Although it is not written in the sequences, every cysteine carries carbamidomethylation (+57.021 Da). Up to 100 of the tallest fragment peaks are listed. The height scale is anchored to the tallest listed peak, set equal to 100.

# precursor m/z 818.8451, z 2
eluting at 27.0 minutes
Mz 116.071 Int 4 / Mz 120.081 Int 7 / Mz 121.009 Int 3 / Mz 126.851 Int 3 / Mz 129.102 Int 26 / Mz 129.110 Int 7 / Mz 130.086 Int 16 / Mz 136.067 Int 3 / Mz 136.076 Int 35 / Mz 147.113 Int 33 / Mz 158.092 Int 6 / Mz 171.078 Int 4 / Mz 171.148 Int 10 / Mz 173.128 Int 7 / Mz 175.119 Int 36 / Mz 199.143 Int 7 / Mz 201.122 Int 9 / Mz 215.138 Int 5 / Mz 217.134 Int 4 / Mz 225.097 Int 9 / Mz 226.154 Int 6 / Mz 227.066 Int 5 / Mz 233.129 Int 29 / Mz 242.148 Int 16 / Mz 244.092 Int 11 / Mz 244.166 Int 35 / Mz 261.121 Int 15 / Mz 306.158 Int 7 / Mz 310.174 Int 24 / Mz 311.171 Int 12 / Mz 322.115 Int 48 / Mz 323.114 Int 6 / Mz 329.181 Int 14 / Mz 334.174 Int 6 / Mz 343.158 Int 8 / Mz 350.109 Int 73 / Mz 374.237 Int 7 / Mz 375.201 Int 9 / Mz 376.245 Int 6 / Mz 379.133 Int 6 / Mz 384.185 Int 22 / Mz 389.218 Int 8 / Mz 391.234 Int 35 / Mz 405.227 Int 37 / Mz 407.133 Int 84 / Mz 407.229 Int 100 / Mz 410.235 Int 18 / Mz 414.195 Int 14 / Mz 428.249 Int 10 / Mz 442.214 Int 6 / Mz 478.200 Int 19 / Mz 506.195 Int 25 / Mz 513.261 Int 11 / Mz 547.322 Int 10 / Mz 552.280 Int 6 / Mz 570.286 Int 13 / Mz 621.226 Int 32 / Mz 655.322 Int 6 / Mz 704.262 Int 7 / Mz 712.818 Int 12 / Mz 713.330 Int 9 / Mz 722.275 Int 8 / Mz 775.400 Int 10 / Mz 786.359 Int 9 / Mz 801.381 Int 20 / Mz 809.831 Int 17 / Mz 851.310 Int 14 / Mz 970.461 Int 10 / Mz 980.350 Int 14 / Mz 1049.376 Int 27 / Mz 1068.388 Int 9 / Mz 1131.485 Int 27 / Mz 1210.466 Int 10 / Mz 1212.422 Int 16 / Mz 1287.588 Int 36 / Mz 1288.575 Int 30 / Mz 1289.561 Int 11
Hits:
#1 DN(-17.03)HGVDTEESYPYK (likely, 75%)
What each peak is: [(129.102, "y1-18"), (130.086, "y1-17"), (136.076, "Y immonium"), (147.113, "y1"), (233.129, "int(YP-28)"), (261.121, "int(YP)"), (310.174, "y2"), (322.115, "a3"), (350.109, "b3"), (379.133, "a4"), (389.218, "y3-18"), (407.133, "b4"), (407.229, "y3"), (478.200, "a5"), (506.195, "b5"), (552.280, "y4-18"), (570.286, "y4"), (621.226, "b6"), (704.262, "b7-18"), (712.818, "y12^2"), (722.275, "b7"), (786.359, "y6"), (809.831, "precursor-18^2"), (851.310, "b8"), (980.350, "b9"), (1049.376, "b10-18"), (1131.485, "y9"), (1212.422, "b11-18"), (1287.588, "y11")]

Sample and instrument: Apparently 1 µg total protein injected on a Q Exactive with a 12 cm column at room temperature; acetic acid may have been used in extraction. The peptides result from digestion with trypsin. The method of fragmentation was HCD.